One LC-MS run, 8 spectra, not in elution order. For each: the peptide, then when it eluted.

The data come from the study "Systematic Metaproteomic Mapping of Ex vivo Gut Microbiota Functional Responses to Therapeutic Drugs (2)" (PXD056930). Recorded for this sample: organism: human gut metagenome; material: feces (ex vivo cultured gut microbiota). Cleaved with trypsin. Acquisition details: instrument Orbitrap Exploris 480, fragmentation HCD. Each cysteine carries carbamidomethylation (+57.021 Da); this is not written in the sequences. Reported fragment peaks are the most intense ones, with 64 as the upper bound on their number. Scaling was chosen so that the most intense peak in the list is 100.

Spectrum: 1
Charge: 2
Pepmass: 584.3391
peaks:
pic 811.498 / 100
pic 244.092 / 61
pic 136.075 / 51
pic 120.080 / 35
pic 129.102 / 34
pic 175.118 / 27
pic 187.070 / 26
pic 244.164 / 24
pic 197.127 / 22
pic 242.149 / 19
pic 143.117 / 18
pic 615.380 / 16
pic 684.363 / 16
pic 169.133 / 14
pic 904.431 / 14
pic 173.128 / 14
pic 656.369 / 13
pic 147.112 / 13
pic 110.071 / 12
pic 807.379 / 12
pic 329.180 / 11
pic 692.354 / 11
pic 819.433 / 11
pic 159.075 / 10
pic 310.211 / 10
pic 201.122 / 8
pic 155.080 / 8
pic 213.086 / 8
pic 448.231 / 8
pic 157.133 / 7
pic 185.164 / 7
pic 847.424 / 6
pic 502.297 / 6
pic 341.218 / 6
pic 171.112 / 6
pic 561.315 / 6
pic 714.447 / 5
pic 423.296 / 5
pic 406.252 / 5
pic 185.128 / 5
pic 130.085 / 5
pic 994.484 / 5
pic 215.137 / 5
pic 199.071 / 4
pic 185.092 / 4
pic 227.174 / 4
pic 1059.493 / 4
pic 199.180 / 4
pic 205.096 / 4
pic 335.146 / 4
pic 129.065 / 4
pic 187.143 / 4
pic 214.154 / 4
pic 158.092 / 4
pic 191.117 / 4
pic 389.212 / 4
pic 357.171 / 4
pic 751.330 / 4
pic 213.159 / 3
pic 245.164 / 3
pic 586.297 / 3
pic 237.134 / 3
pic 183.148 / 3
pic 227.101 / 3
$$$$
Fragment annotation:
- 158.092: y1-NH3
- 159.075: a2
- 175.118: y1
- 187.070: b2
- 242.149: internal AGI
- 244.092: b3
- 310.211: internal IPV
- 329.180: a4
- 357.171: b4
- 389.212: y3
- 406.252: y7(2+)
- 423.296: internal IPVI
- 502.297: y4
- 615.380: y5
- 714.447: y6
- 811.498: y7
Top candidate: DAGIPVIIVDR
Reliability: high
Probably mixed in: LREEGVYPDMLLCR, 3+, precursor 584.29. Ions: y2 335.146, y3 448.231, y4 561.315, b6 684.363, y5 692.354, y6 807.379, b7 847.424, y7 904.431
Retention time: 37.9 min

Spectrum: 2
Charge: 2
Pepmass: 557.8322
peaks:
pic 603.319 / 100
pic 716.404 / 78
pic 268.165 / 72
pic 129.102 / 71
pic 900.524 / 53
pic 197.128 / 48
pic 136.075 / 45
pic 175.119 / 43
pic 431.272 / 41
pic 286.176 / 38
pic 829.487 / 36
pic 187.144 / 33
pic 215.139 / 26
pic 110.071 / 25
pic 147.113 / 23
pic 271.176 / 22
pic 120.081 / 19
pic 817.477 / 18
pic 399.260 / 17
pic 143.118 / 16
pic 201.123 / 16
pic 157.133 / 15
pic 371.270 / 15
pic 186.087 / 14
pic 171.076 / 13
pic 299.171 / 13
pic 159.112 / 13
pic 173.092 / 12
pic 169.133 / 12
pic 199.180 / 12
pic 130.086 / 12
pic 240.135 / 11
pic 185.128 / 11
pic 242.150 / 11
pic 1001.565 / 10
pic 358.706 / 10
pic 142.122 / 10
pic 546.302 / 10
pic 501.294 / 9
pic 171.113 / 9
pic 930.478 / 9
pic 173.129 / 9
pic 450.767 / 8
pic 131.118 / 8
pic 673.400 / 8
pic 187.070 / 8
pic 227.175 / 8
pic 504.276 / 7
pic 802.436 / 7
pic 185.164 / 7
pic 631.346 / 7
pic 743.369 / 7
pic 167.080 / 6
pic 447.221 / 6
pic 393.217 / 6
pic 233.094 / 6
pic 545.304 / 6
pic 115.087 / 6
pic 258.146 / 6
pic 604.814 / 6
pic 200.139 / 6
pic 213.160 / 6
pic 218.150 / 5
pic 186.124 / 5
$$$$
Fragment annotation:
- 143.118: internal IG-CO
- 157.133: internal AL-CO
- 171.113: internal IG
- 173.092: internal TA
- 175.119: y1
- 185.128: internal AL
- 186.124: internal GK
- 187.070: internal DA
- 187.144: a2
- 197.128: b2-H2O
- 199.180: internal LI-CO
- 215.139: b2
- 227.175: internal LI
- 268.165: b3-H2O
- 286.176: b3
- 358.706: y7(2+)
- 399.260: b4
- 431.272: y4
- 450.767: y9(2+)
- 501.294: y10(2+)
- 546.302: y5
- 603.319: y6
- 716.404: y7
- 829.487: y8
- 900.524: y9
- 1001.565: y10
Top candidate: LTALIGDAGKR
Reliability: high
Retention time: 20.7 min

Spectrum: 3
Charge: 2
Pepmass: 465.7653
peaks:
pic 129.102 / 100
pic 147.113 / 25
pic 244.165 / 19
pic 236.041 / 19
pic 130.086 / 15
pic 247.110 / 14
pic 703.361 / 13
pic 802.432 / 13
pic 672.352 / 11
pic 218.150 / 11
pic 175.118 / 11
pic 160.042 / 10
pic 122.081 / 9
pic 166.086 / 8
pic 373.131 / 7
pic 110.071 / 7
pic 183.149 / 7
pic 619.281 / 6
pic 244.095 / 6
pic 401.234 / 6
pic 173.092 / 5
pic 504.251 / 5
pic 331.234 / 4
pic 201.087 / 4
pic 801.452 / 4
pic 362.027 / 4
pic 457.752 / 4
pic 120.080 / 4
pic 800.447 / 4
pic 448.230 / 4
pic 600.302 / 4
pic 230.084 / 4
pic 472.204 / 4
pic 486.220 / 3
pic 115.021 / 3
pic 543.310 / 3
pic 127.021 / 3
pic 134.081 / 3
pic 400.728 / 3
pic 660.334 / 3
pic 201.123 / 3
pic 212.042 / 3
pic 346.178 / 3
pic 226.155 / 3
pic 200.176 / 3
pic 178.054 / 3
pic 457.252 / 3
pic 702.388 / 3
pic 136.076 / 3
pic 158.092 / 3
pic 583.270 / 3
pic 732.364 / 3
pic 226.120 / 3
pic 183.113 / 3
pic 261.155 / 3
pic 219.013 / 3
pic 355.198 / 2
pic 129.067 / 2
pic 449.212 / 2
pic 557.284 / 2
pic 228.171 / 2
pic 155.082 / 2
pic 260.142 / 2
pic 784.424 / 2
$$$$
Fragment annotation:
- 129.102: y1-H2O
- 130.086: y1-NH3
- 147.113: y1
- 200.176: a2
- 201.123: y2-NH3
- 218.150: y2
- 228.171: b2
- 331.234: y3
- 457.252: precursor-NH3(2+)
- 472.204: internal VNEE
- 486.220: internal NEEI
- 583.270: b5-NH3
- 600.302: b5
- 703.361: y6
- 784.424: b7
- 802.432: y7
Top candidate: KVNEEIAK
Reliability: high
Retention time: 7.0 min

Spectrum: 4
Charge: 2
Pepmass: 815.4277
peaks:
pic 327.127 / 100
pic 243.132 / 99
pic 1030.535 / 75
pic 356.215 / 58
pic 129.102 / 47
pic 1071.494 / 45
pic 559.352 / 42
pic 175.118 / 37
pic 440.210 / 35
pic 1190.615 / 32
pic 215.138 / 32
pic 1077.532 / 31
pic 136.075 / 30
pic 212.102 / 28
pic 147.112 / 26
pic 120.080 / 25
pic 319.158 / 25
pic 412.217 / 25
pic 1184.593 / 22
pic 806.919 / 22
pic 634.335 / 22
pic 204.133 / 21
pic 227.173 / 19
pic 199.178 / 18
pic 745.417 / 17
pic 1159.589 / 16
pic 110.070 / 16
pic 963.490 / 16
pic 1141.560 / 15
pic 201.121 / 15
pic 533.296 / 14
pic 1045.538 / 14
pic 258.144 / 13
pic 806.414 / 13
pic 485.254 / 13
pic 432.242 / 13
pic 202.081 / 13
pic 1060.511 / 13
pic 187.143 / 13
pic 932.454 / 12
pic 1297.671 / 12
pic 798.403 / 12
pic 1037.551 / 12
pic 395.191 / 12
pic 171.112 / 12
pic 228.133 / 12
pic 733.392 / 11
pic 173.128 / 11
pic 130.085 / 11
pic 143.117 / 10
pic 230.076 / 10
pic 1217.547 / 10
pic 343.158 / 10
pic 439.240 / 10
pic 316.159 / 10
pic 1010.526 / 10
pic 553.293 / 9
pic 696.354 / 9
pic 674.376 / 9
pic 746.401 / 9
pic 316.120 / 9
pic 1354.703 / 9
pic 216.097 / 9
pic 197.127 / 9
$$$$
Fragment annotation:
- 175.118: y1
- 202.081: b2
- 316.120: b3
- 316.159: y3-NH3
- 559.352: y5
- 674.376: y6
- 806.414: precursor-H2O(2+)
- 806.919: precursor-NH3(2+)
- 932.454: y8
- 1045.538: y9
- 1071.494: b9
- 1184.593: b10
- 1297.671: b11
- 1354.703: b12
Top candidate: SNNIRIEEDLLGTR
Reliability: high
Retention time: 34.8 min

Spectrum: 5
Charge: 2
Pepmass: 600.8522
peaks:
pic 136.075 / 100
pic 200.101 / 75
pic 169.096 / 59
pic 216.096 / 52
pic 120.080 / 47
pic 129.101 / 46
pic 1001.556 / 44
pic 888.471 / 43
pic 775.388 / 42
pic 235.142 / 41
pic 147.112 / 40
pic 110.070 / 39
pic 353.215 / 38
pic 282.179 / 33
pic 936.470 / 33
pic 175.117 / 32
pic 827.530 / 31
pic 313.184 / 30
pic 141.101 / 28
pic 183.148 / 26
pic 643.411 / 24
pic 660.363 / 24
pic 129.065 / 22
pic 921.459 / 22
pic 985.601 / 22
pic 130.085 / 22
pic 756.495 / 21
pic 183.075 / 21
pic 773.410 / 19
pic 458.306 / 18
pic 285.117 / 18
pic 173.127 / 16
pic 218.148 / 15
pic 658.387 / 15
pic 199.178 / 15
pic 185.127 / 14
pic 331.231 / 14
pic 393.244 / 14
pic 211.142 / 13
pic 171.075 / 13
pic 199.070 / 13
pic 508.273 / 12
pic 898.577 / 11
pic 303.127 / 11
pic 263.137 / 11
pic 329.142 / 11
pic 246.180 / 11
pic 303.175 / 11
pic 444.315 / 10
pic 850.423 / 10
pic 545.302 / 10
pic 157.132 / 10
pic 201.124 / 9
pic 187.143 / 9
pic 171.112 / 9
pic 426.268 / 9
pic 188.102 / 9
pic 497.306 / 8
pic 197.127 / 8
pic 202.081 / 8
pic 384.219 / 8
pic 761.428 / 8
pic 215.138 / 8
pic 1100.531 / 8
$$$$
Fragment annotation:
- 129.101: y1-H2O
- 130.085: y1-NH3
- 147.112: y1
- 188.102: a2
- 199.070: b2-NH3
- 201.124: y2-NH3
- 216.096: b2
- 218.148: y2
- 285.117: b3-H2O
- 303.127: b3
- 313.184: internal LAQ
- 331.231: y3
- 384.219: internal ALAQ
- 426.268: internal LAQI
- 444.315: y4
- 643.411: y6
- 756.495: y7
- 827.530: y8
- 898.577: y9
- 985.601: y10
Top candidate: TNSAALAQILAK
Reliability: high
Probably mixed in: VYYDLLEQR, 2+, precursor 599.81. Ions: y1 175.117, b2 263.137, y2 303.175, y4 545.302, y5 658.387, y6 773.410, y7 936.470
Retention time: 35.5 min

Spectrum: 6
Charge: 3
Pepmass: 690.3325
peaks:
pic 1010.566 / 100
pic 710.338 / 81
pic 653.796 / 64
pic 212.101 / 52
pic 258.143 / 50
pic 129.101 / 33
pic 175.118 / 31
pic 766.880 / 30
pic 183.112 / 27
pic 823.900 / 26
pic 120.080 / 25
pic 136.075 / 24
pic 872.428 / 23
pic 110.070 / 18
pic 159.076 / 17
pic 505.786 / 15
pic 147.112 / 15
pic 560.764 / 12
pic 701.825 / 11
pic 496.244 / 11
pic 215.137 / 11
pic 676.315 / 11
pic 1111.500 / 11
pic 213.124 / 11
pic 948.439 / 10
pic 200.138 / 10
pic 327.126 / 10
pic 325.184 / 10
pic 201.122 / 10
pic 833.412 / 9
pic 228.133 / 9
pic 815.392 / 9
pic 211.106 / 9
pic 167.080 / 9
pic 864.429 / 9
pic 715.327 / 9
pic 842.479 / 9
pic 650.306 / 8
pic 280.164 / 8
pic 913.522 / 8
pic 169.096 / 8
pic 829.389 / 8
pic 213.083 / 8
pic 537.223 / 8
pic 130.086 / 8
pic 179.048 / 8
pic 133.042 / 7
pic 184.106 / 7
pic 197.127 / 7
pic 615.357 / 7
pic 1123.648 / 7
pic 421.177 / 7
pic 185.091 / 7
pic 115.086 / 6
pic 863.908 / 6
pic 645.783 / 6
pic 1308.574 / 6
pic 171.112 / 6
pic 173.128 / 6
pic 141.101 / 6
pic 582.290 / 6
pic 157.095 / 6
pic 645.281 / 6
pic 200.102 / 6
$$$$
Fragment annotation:
- 110.070: Imm-H
- 133.042: Imm-C(cam)
- 136.075: Imm-Y
- 175.118: y1
- 183.112: a2
- 211.106: b2
- 325.184: internal PNI
- 327.126: internal DPN
- 496.244: y7(2+)
- 537.223: b5
- 560.764: y8(2+)
- 645.281: y10-NH3(2+)
- 645.783: y10-NH3(2+) isotope
- 650.306: b6
- 653.796: y10(2+)
- 701.825: y11-NH3(2+)
- 710.338: y11(2+)
- 766.880: y12(2+)
- 815.392: y13-NH3(2+)
- 823.900: y13(2+)
- 863.908: y14-NH3(2+)
- 872.428: y14(2+)
Top candidate: [Gln->pyro-Glu]-QVDPNIIGEEHYSICRR
Reliability: high
Probably mixed in: SAVLPANLIQAQR, 2+, precursor 690.90. Ions: b2 159.076, b3 258.143, y7 842.479, y9 1010.566, y10 1123.648
Retention time: 34.1 min

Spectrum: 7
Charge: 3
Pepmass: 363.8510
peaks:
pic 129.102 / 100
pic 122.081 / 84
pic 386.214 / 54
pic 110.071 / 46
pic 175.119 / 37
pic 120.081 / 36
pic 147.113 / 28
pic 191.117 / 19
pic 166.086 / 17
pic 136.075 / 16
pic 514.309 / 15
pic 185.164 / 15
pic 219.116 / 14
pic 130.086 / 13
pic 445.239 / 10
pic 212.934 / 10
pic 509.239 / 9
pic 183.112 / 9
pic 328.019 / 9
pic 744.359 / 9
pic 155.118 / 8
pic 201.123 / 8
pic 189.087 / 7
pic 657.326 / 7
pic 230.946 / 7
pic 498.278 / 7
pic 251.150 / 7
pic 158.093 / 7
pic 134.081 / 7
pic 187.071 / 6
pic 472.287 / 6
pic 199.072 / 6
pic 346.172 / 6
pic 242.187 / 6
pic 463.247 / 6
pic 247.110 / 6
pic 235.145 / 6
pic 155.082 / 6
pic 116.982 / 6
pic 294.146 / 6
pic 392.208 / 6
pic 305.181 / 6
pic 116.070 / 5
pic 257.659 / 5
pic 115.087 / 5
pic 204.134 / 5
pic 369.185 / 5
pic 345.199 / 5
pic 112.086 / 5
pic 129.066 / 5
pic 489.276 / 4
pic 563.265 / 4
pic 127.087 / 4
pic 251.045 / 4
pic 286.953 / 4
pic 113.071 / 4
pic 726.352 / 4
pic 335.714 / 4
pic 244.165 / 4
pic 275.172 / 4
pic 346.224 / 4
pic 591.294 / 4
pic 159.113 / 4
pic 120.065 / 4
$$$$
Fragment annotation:
- 110.071: Imm-H
- 129.102: y1-H2O
- 130.086: y1-NH3
- 147.113: y1
- 183.112: b2-CH4SO
- 204.134: y2
- 219.116: a2
- 247.110: b2
- 305.181: y3
- 657.326: y7
- 726.352: y8-H2O
- 744.359: y8
Top candidate: VM[Oxidation]VSGTGHTGK
Reliability: high
Retention time: 5.3 min

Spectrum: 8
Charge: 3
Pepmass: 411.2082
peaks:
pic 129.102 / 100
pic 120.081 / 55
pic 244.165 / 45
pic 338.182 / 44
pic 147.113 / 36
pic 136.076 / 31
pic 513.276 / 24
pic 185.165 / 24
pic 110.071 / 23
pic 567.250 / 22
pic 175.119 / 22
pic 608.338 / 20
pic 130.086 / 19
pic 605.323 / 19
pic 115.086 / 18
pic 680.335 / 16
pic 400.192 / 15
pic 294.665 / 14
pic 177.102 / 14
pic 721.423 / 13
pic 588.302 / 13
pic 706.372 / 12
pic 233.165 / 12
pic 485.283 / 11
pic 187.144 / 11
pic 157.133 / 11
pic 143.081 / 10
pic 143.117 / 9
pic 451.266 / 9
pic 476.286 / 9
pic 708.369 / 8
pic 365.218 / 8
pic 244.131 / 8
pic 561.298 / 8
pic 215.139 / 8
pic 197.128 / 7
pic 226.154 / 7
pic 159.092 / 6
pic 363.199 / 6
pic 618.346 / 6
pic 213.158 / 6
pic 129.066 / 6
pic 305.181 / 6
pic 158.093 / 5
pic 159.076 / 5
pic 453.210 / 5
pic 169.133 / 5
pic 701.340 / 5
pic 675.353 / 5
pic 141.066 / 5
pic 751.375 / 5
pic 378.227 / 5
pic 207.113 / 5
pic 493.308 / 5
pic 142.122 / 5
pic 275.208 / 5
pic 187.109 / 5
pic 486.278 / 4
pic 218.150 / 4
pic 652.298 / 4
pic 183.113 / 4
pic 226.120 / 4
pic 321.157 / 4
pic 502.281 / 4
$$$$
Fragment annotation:
- 129.102: y1-H2O
- 130.086: y1-NH3
- 147.113: y1
- 226.154: y2-H2O
- 244.165: y2
- 321.157: y9(3+)
- 400.192: b3
- 485.283: a4
- 513.276: b4
- 588.302: y6
- 701.340: b6
Top candidate: NRELMGATDPK
Reliability: high
Retention time: 13.7 min